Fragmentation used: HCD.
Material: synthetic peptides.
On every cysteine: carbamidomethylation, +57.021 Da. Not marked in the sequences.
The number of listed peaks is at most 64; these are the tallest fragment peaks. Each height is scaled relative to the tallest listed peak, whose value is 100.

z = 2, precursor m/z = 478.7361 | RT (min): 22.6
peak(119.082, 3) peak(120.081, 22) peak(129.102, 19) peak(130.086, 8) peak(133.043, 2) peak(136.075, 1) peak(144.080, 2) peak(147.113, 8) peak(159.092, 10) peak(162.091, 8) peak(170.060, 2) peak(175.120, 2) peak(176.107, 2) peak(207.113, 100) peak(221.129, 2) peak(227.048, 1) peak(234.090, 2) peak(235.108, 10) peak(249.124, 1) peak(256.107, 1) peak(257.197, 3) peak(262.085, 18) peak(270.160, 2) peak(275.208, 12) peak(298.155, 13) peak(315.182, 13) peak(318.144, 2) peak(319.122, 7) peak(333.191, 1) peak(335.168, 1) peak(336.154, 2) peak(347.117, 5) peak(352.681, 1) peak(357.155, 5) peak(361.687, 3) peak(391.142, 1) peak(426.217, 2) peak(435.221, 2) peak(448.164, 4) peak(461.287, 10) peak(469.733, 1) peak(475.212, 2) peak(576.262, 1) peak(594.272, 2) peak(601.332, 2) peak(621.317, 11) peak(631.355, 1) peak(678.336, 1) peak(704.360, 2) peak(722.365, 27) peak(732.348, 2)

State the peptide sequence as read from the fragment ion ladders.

The 2+ precursor ion, m/z 478.7361, has neutral mass 955.458 Da.

From a start of water plus a proton (19.018), the y ions read from the C-terminal end:
y1 147.113: +128.095 = K
y2 275.208: +128.095 = K
y3 461.287: +186.079 = W
y4 621.317: +160.030 = C(+57.02)
y5 722.365: +101.048 = T
Delta mass, final y ion to intact peptide (MH+): 234.10 = a gap (could be A + Y, or F + S, or H + P, in either order)

b-ion ladder, read starting at the N-terminus, from a single proton (1.007):
b2 235.108: +234.101 = a gap (could be A + Y, or F + S, or H + P, in either order)
b3 336.154: +101.046 = T

So far the sequence reads <234.101>TCWKK, with masses in place of the unread parts.

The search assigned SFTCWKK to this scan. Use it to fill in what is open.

234.101: SF, 234.100 by calculation
Whole peptide: calculated 955.459 Da, measured 955.458.

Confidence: high, 99%
Labelled peaks: 207.11 [a2], 722.37 [y5], 120.08 [imm. F], 129.10 [y1-H2O], 262.09 [int TC], 315.18 [int WK], 275.21 [y2], 621.32 [y4], 461.29 [y3], 159.09 [imm. W], 235.11 [b2], 130.09 [y1-NH3], 147.11 [y1], 319.12 [int CW-CO], 347.12 [int CW], 448.16 [int TCW], 257.20 [y2-H2O], 361.69 [y5++], 475.21 [int CWK], 221.13 [int FT-CO], 133.04 [imm. C(cam)], 234.09 [int TC-CO], 318.14 [b3-H2O], 426.22 [y6-H2O++], 336.15 [b3], 435.22 [y6++], 704.36 [y5-H2O], 249.12 [int FT], 352.68 [y5-H2O++], 576.26 [int TCWK], 469.73 [precursor-H2O++]